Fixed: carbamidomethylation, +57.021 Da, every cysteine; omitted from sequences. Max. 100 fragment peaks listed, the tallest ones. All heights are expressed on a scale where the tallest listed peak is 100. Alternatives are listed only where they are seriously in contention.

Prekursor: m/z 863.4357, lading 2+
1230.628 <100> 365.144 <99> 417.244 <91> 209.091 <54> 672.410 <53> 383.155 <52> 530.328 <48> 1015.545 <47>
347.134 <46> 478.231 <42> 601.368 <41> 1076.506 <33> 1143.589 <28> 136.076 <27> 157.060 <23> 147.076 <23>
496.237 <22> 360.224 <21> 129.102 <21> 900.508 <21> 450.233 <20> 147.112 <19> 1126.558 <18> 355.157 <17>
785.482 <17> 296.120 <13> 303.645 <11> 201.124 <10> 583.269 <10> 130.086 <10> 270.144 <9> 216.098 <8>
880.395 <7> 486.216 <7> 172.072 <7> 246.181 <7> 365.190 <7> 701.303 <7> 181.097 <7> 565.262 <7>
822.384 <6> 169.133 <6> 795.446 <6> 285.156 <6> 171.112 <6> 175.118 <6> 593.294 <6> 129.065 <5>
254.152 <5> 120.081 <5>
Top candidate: [Gln->pyro-Glu]-QPSSLSQDDIAALGNVK (prob. 99%)
Mods: cyclisation to pyroglutamate on the N-terminus
Precursor mass error: -0.7 ppm
Share of listed intensity explained: 77%
Bond coverage: 15 of 16
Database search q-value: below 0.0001
Protein: Glucosyltransferase-SI (gtfC, P13470)
Order not shown by the fragments: Q1-P2
Explained peaks: y1-H2O 129.102 | y1-NH3 130.086 | y1 147.112 | int. LG 171.112 | int. GN 172.072 | a2 181.097 | int. SL 201.124 | b2 209.091 | int. SQ 216.098 | y2 246.181 | int. LGN 285.156 | b3 296.120 | a4 355.157 | y3 360.224 | b4-H2O 365.144 | b4 383.155 | y4 417.244 | b5-H2O 478.231 | b5 496.237 | y5 530.328 | b6-H2O 565.262 | b6 583.269 | y6 601.368 | y7 672.410 | y8 785.482 | y9 900.508 | y10 1015.545 | y11-NH3 1126.558 | y11 1143.589 | y12 1230.628

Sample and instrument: Origin (species): Streptococcus mutans serotype C. Experimental condition: material: cytoplasmic membrane; medium: Terleckyj defined medium; genotype: srtA deletion. Digested with trypsin. Measured on Q Exactive HF.